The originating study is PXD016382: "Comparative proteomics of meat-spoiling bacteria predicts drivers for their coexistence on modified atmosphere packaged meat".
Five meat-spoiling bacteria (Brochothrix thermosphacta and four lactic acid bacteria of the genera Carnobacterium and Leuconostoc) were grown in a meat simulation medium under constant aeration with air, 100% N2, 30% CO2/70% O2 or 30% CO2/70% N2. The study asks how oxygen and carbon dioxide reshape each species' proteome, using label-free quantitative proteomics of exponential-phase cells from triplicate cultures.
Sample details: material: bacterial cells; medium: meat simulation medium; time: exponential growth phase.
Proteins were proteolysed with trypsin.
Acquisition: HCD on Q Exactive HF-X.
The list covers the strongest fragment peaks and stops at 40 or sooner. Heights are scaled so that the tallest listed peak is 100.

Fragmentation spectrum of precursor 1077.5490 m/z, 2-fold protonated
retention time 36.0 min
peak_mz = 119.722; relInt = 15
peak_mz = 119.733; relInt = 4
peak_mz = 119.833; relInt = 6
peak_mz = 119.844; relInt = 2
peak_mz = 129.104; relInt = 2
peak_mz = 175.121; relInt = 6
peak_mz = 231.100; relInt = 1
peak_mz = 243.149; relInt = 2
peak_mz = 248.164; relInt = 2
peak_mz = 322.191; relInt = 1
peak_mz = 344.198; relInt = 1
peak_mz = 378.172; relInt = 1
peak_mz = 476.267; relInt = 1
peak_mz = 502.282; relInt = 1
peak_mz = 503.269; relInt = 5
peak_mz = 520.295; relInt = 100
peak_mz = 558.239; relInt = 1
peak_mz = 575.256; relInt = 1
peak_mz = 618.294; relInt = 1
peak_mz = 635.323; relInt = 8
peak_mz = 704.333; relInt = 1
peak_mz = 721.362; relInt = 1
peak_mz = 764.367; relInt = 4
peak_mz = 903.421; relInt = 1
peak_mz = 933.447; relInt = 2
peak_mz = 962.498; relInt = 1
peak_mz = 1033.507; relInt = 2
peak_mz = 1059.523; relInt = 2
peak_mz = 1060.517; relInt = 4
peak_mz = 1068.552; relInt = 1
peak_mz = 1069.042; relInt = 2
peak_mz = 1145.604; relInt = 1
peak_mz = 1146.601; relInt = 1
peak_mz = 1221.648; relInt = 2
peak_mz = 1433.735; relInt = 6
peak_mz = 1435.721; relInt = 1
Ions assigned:
y2	248.16
y12	1221.65
y14	1433.74
y18++	962.50
b2	231.10
b3	378.17
b6	721.36
b8	933.45
y1-H2O	129.10
b5-H2O	575.26
b6-NH3	704.33
p-H2O++	1068.55
p-NH3++	1069.04
Likeliest peptide: TEFTNKPN[Deamidated]TTNVESTGAITK
How sure: highly likely, 85%
Modifications: deamidation on N8
Monoisotopic mass: 2153.0488 Da
Precursor mass error: +16.1 ppm
Matched intensity: 12%
Bond coverage: 5 of 19
Measured neutral mass: 2153.083 Da
Order not shown by the fragments: T1-E2, T4-K6, P7-N8, T9-I18, T19-K20